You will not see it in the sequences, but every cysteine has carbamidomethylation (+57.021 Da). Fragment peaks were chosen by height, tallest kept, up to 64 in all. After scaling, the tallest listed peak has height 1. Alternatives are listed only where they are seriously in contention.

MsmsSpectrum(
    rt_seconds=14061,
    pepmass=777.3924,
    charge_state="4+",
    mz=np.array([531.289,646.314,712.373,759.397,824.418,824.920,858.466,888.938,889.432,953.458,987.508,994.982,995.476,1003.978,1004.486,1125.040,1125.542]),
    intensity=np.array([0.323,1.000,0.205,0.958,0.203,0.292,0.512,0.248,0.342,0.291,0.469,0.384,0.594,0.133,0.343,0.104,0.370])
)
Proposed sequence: LGYQHLPQDHFTPLEETLEVLDEQVR
Confidence: 90%
Mods: none
Calculated mass: 3105.5407 Da
Precursor error: -0.1 ppm
Cleavages seen: 10 of 25
Species: Pseudomonas putida
Precursor neutral mass: 3105.540 Da
Stretches of unproven order: L1-L6, P7-L14, E23-R26
Peak annotations:
- y4, 531.289
- y5, 646.314
- y6, 759.397
- y7, 858.466
- y8, 987.508
- b6, 712.373
- b14++, 824.418
- b15++, 888.938
- b16++, 953.458
- b17++, 1003.978
- b19++, 1125.040
- b17-H2O++, 994.982
- b17-NH3++, 995.476
- b14++ isotope, 824.920

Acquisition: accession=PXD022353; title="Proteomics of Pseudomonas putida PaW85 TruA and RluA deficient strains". Taxonomy: Pseudomonas putida KT2440. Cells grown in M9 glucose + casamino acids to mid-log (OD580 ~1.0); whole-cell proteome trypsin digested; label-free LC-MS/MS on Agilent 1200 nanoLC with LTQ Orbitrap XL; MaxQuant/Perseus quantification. Conditions of this sample: strain: PaW85 (KT2440 isogenic); material: whole cells; genotype: truA deletion; medium: M9 glucose + casamino acids; time: mid-log phase. Cleavage enzyme: trypsin. Mass spectrometer: LTQ Orbitrap XL.